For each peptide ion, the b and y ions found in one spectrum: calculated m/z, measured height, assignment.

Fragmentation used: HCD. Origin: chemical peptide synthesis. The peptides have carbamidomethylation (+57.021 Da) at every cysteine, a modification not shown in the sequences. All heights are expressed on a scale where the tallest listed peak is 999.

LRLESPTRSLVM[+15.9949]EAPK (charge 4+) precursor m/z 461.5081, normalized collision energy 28
- 147.113|90 = y1
- 244.166|450 = y2
- 256.663|60 = b4(2+)
- 270.192|90 = b2
- 296.144|100 = y5(2+)
- 300.179|90 = b5(2+)
- 315.203|160 = y3
- 345.678|30 = y6(2+)
- 347.533|10 = b9(3+)
- 383.277|50 = b3
- 399.229|30 = b7(2+)
- 415.560|190 = y11(3+)
- 444.245|270 = y4
- 467.262|10 = b12(3+)
- 477.280|20 = b8(2+)
- 512.319|280 = b4
- 520.796|180 = b9(2+)
- 523.787|20 = y9(2+)
- 574.311|130 = y10(2+)
- 577.338|999 = b10(2+)
- 591.281|340 = y5
- 599.351|170 = b5
- 622.837|450 = y11(2+)
- 626.872|739 = b11(2+)
- 666.353|90 = y12(2+)
- 690.349|20 = y6
- 700.390|50 = b12(2+)
- 764.911|50 = b13(2+)

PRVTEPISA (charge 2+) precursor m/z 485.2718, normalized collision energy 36
- 177.087|999 = y2
- 254.161|150 = b2
- 292.164|50 = b5(2+)
- 340.690|280 = b6(2+)
- 353.230|40 = b3
- 387.224|20 = y4
- 454.277|140 = b4
- 583.320|699 = b5
- 680.373|170 = b6
- 793.457|90 = b7

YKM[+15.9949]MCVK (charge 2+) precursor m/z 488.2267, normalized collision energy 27
- 147.113|210 = y1
- 246.181|50 = y2
- 292.166|300 = b2
- 406.212|70 = y3
- 406.695|430 = y6(2+)
- 537.252|120 = y4
- 684.288|999 = y5
- 812.383|100 = y6
- 829.341|90 = b6